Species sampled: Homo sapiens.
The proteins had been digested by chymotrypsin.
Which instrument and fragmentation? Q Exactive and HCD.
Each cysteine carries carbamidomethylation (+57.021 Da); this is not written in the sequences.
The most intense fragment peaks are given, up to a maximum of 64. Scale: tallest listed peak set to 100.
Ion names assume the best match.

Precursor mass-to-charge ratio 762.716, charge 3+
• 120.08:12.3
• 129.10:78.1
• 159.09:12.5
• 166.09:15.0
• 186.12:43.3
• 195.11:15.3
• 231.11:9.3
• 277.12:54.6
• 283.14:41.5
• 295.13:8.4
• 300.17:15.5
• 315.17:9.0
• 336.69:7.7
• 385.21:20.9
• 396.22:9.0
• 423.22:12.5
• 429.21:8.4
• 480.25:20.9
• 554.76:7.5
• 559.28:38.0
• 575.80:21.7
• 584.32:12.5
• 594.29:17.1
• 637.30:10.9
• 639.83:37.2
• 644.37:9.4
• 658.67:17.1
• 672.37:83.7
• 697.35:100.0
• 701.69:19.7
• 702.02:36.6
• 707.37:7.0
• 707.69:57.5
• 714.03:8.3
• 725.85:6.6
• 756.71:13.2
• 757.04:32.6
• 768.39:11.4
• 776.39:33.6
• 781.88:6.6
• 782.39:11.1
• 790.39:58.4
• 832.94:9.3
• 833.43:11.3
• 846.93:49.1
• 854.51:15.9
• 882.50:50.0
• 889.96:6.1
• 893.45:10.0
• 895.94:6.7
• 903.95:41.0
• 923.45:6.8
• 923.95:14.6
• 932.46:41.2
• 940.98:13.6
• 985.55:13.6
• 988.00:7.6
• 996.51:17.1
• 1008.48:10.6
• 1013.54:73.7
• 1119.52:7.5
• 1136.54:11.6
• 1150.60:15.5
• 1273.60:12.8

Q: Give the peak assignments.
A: y1+ (166.09), y2+ (295.13), y3+ (423.22), y4+ (480.25), y5+ (594.29), y6+ (707.37), y7+ (893.45), y8+ (1008.48), y9+ (1136.54), y10+ (1273.60), y10++ (637.30), b5+ (559.28), b6+ (672.37), b6++ (336.69), b7++ (385.21), b8+ (882.50), b9+ (1013.54), b10+ (1150.60), b10++ (575.80), b11++ (639.83), b12++ (697.35), b13++ (790.39), b14++ (846.93), b15++ (903.95), b16++ (932.46), b17++ (996.51), y2-H2O+ (277.12), y9-NH3+ (1119.52), b13-NH3++ (781.88), b16-H2O++ (923.45), b16-NH3++ (923.95), b17-NH3++ (988.00), a6+ (644.37), a8+ (854.51), a9+ (985.55), parent-H2O+++ (756.71), parent-NH3+++ (757.04), int GK (186.12), int NGK (300.17), int GKE (315.17), int NGKE (429.21), Imm-F (120.08), Imm-W (159.09), b13-NH3++ M+1 (782.39)

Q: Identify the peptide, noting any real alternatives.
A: RSVSELPIMHQDWLNGKEF
Certainty: high